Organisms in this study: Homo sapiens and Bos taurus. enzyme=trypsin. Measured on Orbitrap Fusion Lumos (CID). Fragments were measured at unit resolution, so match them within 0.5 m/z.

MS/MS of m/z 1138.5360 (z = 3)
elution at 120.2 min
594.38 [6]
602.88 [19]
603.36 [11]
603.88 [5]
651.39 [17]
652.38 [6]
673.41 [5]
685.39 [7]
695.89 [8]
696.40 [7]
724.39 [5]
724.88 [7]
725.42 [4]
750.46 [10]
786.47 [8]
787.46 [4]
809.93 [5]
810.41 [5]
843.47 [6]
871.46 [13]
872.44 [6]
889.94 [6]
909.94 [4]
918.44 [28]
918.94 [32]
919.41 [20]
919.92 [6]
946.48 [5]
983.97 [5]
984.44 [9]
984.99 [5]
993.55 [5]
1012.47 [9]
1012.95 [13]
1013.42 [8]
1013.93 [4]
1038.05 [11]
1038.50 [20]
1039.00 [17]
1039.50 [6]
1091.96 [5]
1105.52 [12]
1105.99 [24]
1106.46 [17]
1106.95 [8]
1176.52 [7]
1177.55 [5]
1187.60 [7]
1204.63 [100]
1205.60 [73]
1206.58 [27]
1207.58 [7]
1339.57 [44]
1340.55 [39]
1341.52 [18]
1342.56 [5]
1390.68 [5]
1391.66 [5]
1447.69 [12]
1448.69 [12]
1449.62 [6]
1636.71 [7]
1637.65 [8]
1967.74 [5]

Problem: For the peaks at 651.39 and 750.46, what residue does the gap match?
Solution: For a gap of 99.07, the match is valine (V), with residue mass 99.07.

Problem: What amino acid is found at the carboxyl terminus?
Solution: K, lysine.

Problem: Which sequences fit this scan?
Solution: (+229.16)-QWEIC(+57.02)DDYPSLQAMGWPNNEVGSMK(+229.16)
How sure: confident, 99%

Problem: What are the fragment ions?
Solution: 594.38 y3, 602.88 y9^2+, 651.39 y4, 652.38 y4 13C, 673.41 b3, 695.89 y10^2+, 724.39 y11^2+, 750.46 y5, 786.47 b4, 787.46 b4 13C, 918.44 b13^2+ or a5, 946.48 b5, 984.44 b14^2+, 993.55 y7, 1012.95 b15^2+, 1038.50 y17^2+, 1105.99 b16^2+, 1176.52 b7, 1177.55 b7 13C, 1187.60 y9-NH3, 1204.63 y9, 1205.60 y9 13C, 1339.57 b8, 1340.55 b8 13C, 1390.68 y10, 1391.66 y10 13C, 1447.69 y11, 1448.69 y11 13C, 1636.71 b11, 1637.65 b11 13C

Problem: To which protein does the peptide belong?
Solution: Beta-crystallin A3 (CRYBA1, P11843, Bos taurus), residues 138 to 162.